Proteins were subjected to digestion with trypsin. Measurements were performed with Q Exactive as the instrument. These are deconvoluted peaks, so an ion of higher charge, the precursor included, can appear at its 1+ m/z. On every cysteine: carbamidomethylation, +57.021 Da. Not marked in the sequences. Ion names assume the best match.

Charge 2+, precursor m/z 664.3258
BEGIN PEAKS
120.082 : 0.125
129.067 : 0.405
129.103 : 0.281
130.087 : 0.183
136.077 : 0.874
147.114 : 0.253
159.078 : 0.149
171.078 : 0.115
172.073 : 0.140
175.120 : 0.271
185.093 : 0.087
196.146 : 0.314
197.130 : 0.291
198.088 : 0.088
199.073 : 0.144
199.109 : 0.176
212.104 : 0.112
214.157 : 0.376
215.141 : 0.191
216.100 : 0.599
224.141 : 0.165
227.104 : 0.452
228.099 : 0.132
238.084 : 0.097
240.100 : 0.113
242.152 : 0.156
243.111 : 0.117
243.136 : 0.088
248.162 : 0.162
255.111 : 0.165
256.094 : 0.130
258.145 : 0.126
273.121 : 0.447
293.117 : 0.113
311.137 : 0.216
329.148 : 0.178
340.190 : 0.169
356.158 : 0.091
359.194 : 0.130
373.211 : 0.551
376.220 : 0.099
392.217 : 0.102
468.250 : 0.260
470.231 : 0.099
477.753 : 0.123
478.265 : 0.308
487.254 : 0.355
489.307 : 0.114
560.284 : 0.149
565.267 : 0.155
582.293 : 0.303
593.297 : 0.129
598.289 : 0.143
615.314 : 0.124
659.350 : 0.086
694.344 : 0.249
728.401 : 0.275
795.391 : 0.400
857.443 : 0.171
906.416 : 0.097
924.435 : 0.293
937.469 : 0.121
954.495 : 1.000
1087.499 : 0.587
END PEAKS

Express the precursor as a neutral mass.
Mass (neutral) 1326.637 Da, computed as (m/z − 1.00728) × 2.

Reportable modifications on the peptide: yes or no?
No.

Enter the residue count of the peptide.
Residue count: 12.

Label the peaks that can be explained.
147.114 = y1, 373.211 = y3, 487.254 = y4, 615.314 = y5, 728.401 = y6, 857.443 = y7, 954.495 = y8, 477.753 = y8 2+, 216.100 = b2, 273.121 = b3, 129.103 = y1-H2O, 130.087 = y1-NH3, 258.145 = y2-H2O, 470.231 = y4-NH3, 598.289 = y5-NH3, 937.469 = y8-NH3, 198.088 = b2-H2O, 199.073 = b2-NH3, 255.111 = b3-H2O, 256.094 = b3-NH3, 356.158 = b4-H2O, 340.190 = internal PEL, 468.250 = internal PELQ, 582.293 = internal PELQN

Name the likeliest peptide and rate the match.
{"TNGTPELQNPEK": "99%"}

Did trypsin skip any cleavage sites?
None were missed.

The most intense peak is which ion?
The peak at m/z 954.495 is y8: the last 8 residues (PELQNPEK), charge 1+.